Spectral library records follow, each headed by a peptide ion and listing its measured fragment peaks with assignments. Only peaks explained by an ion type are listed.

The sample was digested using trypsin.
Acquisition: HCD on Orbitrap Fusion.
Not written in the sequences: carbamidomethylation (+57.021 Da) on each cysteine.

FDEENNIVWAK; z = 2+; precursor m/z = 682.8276
{120.0807, 100.0} (imm F); {129.1022, 23.4} (y1-H2O); {130.0862, 13.7} (y1-NH3); {147.1126, 28.9} (y1);
{159.0913, 11.9} (imm W); {200.1391, 13.0} (y2-H2O); {201.1231, 15.9} (y2-NH3); {218.1499, 31.7} (y2);
{235.1076, 35.9} (a2); {263.1028, 39.8} (b2); {342.1766, 5.2} (int. NNI); {392.1453, 6.9} (b3);
{404.2296, 56.8} (y3); {503.2979, 27.5} (y4); {844.4680, 16.8} (y7); {973.5100, 11.7} (y8);
{1102.5526, 12.7} (y9); {1217.5760, 9.9} (y10)
Chance of being right: 0.99

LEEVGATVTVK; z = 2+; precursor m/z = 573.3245
{129.1024, 5.3} (y1-H2O); {130.0863, 3.3} (y1-NH3); {147.1128, 10.4} (y1); {173.1285, 2.3} (int. TV-CO);
{183.1128, 6.3} (int. TV-H2O); {201.1234, 9.9} (int. TV); {211.1076, 3.0} (int. EV-H2O); {215.1391, 78.2} (a2);
{229.1185, 4.7} (int. EV); {231.0974, 2.2} (int. EE-CO); {241.0819, 2.7} (int. EE-H2O); {243.1340, 100.0} (b2);
{246.1813, 5.7} (y2); {259.0927, 7.7} (int. EE); {329.2004, 3.0} (y7-H2O^2); {340.1508, 3.4} (int. EEV-H2O);
{344.1811, 2.3} (a3); {347.2292, 11.6} (y3); {358.1617, 3.8} (int. EEV); {372.1769, 47.7} (b3);
{387.7401, 3.7} (y8^2); {443.2507, 5.3} (a4); {446.2976, 5.1} (y4); {471.2452, 7.3} (b4);
{547.3454, 13.3} (y5); {618.3826, 8.4} (y6); {657.3909, 2.5} (y7-H2O); {675.4034, 80.5} (y7);
{774.4722, 35.6} (y8); {885.5037, 9.0} (y9-H2O); {903.5135, 76.6} (y9); {1014.5465, 2.6} (y10-H2O);
{1032.5544, 15.4} (y10)
Chance of being right: 0.99

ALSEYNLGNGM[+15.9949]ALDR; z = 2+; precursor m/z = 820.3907
{136.0756, 100.0} (imm Y); {157.1338, 55.3} (a2); {175.1193, 53.5} (y1); {185.1285, 57.3} (b2);
{254.1498, 46.6} (b3-H2O); {290.1466, 28.9} (y2); {401.2036, 27.7} (b4); {474.2695, 42.9} (y4);
{785.3904, 80.6} (y8-CH4SO); {849.3881, 73.8} (y8); {1012.5196, 30.0} (y10-CH4SO); {1076.5181, 47.7} (y10);
{1175.5790, 35.2} (y11-CH4SO)
Chance of being right: 0.99

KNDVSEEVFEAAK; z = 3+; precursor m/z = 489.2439
{129.1022, 64.2} (y1-H2O); {130.0862, 27.7} (y1-NH3); {147.1126, 57.3} (y1); {200.1391, 15.6} (y2-H2O);
{201.1232, 35.3} (y2-NH3); {218.1498, 26.3} (y2); {226.1184, 13.4} (b2-NH3); {289.1869, 40.6} (y3);
{348.1553, 23.0} (int. FEA); {358.1724, 11.5} (b3); {400.2191, 11.6} (y4-H2O); {418.2296, 31.3} (y4);
{440.2137, 9.2} (b4-NH3); {457.2404, 15.7} (b4); {526.2614, 11.4} (b5-H2O); {544.2727, 9.0} (b5);
{565.2974, 100.0} (y5); {664.3668, 40.6} (y6); {673.3138, 17.8} (b6); {793.4074, 21.9} (y7);
{802.3558, 25.8} (b7)
Chance of being right: 0.99

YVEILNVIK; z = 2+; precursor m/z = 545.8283
{129.1019, 26.1} (y1-H2O); {130.0859, 21.0} (y1-NH3); {136.0753, 73.0} (imm Y); {147.1123, 38.8} (y1);
{235.1434, 100.0} (a2); {263.1384, 22.9} (b2); {341.2175, 7.0} (int. ILN); {342.2002, 1.7} (int. VEI);
{359.2642, 3.7} (y3); {392.1806, 8.3} (b3); {456.2784, 1.7} (y4-NH3); {470.2594, 7.1} (int. EILN);
{473.3069, 9.2} (y4); {586.3907, 11.3} (y5); {699.4749, 14.1} (y6); {810.5055, 5.8} (y7-H2O);
{828.5160, 58.5} (y7); {927.5836, 6.7} (y8)
Chance of being right: 0.98

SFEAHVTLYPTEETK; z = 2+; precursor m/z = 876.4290
{147.1122, 34.9} (y1); {171.1123, 9.7} (int. PT-CO); {181.0964, 9.1} (int. PT-H2O); {187.1433, 14.3} (int. TL-CO);
{197.1277, 31.3} (int. TL-H2O); {199.1069, 8.3} (int. PT); {201.1224, 14.5} (int. VT); {207.1120, 52.3} (a2);
{209.1022, 14.8} (int. AH); {209.1387, 17.5} (int. HV-CO); {213.0862, 14.1} (int. TE-H2O); {215.1387, 14.9} (int. TL);
{230.1492, 12.6} (y2-H2O); {231.0966, 11.6} (int. TE); {235.1068, 31.4} (b2); {237.1338, 19.4} (int. HV);
{248.1595, 52.6} (y2); {261.1240, 9.8} (int. YP); {308.1710, 10.8} (int. AHV); {310.1393, 9.4} (int. PTE-H2O);
{328.1497, 11.6} (int. PTE); {338.1453, 12.2} (int. EAH); {359.1916, 22.4} (y3-H2O); {360.1394, 8.4} (int. TEE);
{364.1494, 25.9} (b3); {377.2030, 13.7} (y3); {435.1869, 9.2} (b4); {457.1915, 18.7} (int. PTEE);
{506.2456, 9.0} (y4); {544.2499, 51.1} (a5); {558.2406, 10.4} (int. PTEET); {572.2448, 69.9} (b5);
{607.2945, 8.6} (y5); {643.3161, 22.0} (a6); {659.3356, 17.5} (y11^2); {671.3133, 58.2} (b6);
{686.3345, 12.9} (y6-H2O); {704.3442, 100.0} (y6); {754.3519, 14.6} (b7-H2O); {772.3606, 22.4} (b7);
{857.4467, 11.1} (a8); {867.4130, 55.7} (y7); {885.4440, 22.1} (b8); {980.4878, 17.5} (y8);
{1020.5099, 8.6} (a9); {1048.5070, 47.0} (b9); {1081.5369, 72.6} (y9); {1180.6055, 31.8} (y10);
{1317.6589, 13.8} (y11)
Chance of being right: 0.99